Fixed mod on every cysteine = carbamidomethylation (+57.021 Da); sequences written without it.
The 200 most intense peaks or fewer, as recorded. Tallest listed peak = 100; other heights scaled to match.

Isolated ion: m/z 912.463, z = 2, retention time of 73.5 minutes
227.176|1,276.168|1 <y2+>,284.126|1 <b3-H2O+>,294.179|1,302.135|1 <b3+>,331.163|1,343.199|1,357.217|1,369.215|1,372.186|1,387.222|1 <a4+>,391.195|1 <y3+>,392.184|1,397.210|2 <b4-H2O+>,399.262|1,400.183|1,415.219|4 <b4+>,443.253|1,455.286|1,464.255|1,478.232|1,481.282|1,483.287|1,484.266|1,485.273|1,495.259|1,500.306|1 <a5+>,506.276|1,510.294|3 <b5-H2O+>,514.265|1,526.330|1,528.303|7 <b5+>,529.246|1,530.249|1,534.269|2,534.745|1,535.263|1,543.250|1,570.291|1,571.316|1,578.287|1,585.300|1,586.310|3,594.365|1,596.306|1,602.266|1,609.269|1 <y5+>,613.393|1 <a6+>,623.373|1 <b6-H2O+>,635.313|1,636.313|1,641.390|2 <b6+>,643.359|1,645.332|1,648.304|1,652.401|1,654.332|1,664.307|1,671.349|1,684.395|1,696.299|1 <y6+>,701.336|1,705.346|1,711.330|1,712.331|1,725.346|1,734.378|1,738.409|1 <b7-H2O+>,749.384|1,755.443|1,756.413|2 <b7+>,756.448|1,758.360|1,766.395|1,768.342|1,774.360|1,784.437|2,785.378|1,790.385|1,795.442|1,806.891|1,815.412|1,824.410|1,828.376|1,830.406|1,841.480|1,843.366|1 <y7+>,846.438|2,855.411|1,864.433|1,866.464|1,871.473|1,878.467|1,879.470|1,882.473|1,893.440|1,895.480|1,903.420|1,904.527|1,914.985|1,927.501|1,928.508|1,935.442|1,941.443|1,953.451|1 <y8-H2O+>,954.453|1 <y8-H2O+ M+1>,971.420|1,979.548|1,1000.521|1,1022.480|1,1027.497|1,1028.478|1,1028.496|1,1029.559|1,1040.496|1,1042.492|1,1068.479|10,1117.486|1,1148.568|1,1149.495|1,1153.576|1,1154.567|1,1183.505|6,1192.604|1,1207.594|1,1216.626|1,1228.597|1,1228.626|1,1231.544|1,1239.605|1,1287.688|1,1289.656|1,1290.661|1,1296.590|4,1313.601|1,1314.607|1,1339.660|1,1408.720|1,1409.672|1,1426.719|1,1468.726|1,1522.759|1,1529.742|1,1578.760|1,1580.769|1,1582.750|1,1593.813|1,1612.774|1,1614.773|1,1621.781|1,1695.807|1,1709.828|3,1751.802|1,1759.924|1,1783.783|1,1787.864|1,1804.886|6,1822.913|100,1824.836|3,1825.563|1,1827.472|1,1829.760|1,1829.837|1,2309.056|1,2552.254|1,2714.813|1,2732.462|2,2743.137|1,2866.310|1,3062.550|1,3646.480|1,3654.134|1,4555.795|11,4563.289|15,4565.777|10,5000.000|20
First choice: ETALLIDPKFSSMDTR
P(correct): 90%
PTMs: none
Theoretical neutral mass: 1822.9135 Da
Matched intensity: 10%
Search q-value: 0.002
Measured neutral mass: 1822.911 Da
Residues whose order the peaks leave open: E1-A3, P8-K9, S12-M13, T15-R16

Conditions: The sample was sourced from Adineta vaga. Recorded for this sample: material: whole animal soluble protein extract. Cleaved with trypsin. The mass spectrometer was timsTOF Pro.